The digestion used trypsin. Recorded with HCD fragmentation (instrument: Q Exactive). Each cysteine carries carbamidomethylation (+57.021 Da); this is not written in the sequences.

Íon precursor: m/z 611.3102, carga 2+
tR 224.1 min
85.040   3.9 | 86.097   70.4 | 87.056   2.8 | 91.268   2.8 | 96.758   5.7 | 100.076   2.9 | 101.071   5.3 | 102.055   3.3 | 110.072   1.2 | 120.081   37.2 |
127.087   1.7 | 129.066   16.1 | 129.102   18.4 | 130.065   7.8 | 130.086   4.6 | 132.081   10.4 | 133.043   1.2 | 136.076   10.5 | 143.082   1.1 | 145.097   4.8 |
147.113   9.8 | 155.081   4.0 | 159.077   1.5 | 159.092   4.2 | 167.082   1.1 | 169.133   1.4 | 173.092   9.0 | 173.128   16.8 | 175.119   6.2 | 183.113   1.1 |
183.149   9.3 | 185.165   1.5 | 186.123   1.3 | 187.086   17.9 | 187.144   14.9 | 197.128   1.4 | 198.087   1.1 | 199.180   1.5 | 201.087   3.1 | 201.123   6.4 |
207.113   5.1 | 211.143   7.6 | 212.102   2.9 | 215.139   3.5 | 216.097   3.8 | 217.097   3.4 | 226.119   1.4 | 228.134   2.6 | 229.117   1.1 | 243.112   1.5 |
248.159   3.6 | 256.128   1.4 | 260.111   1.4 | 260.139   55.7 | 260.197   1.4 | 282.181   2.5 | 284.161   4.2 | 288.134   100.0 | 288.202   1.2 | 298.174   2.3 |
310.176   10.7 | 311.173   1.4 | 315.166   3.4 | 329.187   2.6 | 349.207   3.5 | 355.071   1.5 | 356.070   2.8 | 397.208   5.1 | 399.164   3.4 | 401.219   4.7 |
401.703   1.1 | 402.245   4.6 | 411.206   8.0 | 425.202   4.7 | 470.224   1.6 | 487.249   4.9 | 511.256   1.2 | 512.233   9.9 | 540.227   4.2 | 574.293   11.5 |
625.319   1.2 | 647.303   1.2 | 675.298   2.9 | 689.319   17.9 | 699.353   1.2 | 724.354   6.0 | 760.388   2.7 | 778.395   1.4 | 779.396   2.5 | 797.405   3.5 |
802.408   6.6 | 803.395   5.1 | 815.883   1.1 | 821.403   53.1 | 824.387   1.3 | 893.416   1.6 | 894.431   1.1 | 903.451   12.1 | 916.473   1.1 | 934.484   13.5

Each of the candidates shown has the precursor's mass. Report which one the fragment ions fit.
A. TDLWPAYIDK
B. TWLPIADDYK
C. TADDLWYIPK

B fits best.

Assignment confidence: almost certain
Explained peaks: 86.097 immonium L/I | 129.102 y1-H2O+ | 130.086 y1-NH3+ | 136.076 immonium Y | 147.113 y1+ | 159.092 immonium W | 183.149 int LP-CO | 211.143 int LP | 260.139 a2+ | 282.181 int PIA | 288.134 b2+ | 310.176 y2+ | 397.208 int PIAD | 401.219 b3+ | 411.206 y7++ | 425.202 y3+ | 512.233 int PIADD | 540.227 y4+ | 675.298 int PIADDY | 724.354 y6+ | 803.395 y7-H2O+ | 821.403 y7+ | 894.431 b8-H2O+ | 916.473 y8-H2O+ | 934.484 y8+
Probably mixed in: ATTNVVQTITIDGDNIR [z=3] - 173.092 b2+ | 175.119 y1+ | 288.202 y2+ | 402.245 y3+ | 487.249 b5+ | 574.293 y5+ | 689.319 y6+ | 802.408 y7+ | 903.451 y8+